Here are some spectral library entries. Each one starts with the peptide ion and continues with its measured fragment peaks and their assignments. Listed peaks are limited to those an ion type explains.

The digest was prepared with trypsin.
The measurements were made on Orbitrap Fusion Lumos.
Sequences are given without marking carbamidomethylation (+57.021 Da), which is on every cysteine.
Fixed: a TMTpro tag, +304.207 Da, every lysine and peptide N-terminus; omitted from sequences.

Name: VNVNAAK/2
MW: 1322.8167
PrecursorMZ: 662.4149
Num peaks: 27
214.118 4 internal-NV
305.214 42 intact tag
328.162 4 internal-NVN
376.288 47 a1+
399.198 6 internal-NVNA
404.283 99 b1+
451.320 100 y1+
490.330 7 a2+
518.326 71 b2+
522.357 65 y2+
589.399 29 a3+
593.394 49 y3+
617.394 57 b3+
653.410 6 parent-H2O++
653.903 47 parent-NH3++
690.411 7 y4-NH3+
703.443 6 a4+
707.437 82 y4+
731.438 57 b4+
774.481 9 a5+
802.475 62 b5+
806.505 31 y5+
845.518 6 a6+
856.487 5 b6-NH3+
873.511 50 b6+
903.519 10 y6-NH3+
920.548 80 y6+
Conf.: 0.99